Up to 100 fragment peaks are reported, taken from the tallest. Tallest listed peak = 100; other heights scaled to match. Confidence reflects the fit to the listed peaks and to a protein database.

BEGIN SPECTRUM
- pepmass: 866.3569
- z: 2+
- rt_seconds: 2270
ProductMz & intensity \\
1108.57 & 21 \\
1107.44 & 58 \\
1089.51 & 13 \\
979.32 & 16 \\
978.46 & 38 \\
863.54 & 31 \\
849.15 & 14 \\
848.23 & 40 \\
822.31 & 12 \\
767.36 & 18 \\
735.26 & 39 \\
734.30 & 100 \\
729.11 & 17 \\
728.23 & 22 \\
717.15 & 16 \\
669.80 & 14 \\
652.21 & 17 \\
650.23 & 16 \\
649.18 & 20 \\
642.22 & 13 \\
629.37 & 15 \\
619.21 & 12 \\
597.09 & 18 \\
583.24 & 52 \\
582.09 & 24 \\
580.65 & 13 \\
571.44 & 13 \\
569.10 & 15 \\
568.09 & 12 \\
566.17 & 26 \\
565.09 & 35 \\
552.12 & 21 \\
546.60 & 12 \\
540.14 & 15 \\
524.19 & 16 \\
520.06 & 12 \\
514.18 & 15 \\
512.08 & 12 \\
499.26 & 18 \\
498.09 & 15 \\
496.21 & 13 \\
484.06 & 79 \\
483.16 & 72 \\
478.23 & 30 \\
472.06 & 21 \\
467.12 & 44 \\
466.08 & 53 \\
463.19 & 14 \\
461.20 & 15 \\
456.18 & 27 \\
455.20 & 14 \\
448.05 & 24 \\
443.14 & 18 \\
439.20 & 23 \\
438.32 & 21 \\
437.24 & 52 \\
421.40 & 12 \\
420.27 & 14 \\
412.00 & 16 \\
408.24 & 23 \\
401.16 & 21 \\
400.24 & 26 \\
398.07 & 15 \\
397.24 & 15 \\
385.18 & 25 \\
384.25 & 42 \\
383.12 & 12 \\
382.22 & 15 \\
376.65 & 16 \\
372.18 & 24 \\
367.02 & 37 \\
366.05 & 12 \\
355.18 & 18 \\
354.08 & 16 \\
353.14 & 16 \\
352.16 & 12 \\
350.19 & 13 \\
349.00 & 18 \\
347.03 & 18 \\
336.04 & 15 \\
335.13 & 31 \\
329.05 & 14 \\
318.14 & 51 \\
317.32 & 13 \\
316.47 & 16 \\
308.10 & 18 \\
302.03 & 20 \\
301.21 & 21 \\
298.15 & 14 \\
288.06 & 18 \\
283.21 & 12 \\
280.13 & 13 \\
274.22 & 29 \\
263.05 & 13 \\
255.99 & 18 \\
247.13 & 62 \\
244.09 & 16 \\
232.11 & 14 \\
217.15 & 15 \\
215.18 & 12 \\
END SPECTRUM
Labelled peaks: 274.22 [y2] | 437.24 [y3] | 734.30 [y6] | 863.54 [y7] | 978.46 [y8] | 1107.44 [y9] | 247.13 [b2] | 318.14 [b3] | 478.23 [b4] | 438.32 [y3 isotope] | 735.26 [y6 isotope] | 979.32 [y8 isotope] | 1108.57 [y9 isotope]
Peptide call: MDAC[Carbamidomethyl]FEDEPAEYVR
Match confidence: 99%
Close rivals: n/a
PTMs: carbamidomethylation on C4
Elemental formula: C73H106N18O27S2
Monoisotopic mass: 1730.6916 Da
Share of listed intensity explained: 24%
Bonds covered: 9 of 13
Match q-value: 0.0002
Neutral mass: 1730.699 Da
Order taken from the database: M1-D2, P9-E11, V13-R14

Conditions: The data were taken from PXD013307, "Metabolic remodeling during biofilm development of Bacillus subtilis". The sample was sourced from Bacillus subtilis subsp. subtilis NCIB 3610 = ATCC 6051 = DSM 10. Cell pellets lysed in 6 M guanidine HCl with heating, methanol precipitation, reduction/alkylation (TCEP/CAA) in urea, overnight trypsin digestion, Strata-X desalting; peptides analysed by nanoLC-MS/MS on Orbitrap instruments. Sample conditions: strain: NCIB 3610; material: pellicle biofilm cells; time: 32 h. Digested with trypsin. Fragmentation type: HCD. Fragment tolerance: 0.5 m/z.